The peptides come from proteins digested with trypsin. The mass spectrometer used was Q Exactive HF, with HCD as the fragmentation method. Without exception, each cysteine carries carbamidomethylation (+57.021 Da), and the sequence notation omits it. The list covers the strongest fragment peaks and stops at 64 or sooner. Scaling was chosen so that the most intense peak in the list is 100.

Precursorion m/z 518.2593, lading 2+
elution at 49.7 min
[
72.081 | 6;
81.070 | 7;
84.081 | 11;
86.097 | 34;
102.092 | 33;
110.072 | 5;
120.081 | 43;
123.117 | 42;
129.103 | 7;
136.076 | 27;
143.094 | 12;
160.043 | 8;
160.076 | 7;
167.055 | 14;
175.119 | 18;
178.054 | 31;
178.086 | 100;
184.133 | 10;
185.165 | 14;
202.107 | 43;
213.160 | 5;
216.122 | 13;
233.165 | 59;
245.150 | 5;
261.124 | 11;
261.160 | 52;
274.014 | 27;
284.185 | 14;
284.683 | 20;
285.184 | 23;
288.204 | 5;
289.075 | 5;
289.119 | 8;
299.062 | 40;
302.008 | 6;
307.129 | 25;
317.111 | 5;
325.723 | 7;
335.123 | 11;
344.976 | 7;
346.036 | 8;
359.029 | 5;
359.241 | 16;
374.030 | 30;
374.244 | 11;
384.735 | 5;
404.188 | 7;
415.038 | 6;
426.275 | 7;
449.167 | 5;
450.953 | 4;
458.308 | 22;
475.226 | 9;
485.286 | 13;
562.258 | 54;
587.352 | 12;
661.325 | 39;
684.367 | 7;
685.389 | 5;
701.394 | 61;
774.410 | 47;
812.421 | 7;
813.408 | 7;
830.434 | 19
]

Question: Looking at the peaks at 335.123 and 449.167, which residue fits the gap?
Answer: The observed gap, 114.044, agrees with the residue mass of asparagine (N), 114.043.

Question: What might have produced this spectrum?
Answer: [+42.0106]-YENEVALR
Confidence in the match: probable

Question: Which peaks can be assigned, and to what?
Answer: 72.081 (Imm-V), 86.097 (Imm-L/I), 136.076 (Imm-Y), 175.119 (y1), 178.086 (a1), 288.204 (y2), 307.129 (a2), 317.111 (b2-H2O), 335.123 (b2), 359.241 (y3), 449.167 (b3), 458.308 (y4), 587.352 (y5), 684.367 (y6-NH3), 701.394 (y6), 812.421 (y7-H2O), 813.408 (y7-NH3), 830.434 (y7)

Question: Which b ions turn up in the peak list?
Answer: b2 and b3.

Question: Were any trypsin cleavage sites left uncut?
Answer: None were missed.

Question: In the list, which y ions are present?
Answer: y1, y2, y3, y4, y5, y6 and y7.